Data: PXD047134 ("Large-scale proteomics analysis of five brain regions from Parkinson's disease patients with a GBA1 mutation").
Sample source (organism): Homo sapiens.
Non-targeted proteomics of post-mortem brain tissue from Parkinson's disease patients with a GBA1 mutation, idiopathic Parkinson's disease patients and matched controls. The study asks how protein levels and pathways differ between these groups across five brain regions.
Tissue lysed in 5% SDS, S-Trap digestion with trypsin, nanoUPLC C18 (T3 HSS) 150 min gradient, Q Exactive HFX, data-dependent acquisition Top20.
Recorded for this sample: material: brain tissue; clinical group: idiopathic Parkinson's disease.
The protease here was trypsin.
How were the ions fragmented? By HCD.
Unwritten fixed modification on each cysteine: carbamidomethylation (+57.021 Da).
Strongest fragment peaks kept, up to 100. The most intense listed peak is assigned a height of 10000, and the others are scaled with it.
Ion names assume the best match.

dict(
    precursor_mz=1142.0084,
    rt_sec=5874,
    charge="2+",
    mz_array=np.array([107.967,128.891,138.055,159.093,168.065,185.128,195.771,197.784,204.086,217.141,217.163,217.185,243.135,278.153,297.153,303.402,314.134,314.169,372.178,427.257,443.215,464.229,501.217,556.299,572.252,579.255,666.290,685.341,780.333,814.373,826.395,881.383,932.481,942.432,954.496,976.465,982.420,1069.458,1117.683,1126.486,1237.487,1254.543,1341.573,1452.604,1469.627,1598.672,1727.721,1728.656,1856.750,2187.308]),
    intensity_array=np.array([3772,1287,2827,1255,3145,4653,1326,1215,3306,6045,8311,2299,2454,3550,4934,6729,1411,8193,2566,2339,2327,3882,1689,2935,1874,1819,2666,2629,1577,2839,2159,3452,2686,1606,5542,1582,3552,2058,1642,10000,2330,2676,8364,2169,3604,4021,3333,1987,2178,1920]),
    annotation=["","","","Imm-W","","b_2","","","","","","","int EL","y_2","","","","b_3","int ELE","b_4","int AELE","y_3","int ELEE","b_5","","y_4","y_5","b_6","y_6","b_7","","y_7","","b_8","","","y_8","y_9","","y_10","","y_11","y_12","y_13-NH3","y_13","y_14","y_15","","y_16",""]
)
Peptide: IAELEEEQSQGSTTNSDWMK
Confidence in the match: 99%
Modifications: none | Chemical formula: C94H147N25O39S | Bonds covered: 17 of 19 | Source protein: Microtubule-associated protein 1B (MAP1B, P46821) | Residues: 328-347 | Protein's organism: Homo sapiens | Observed mass: 2282.002 Da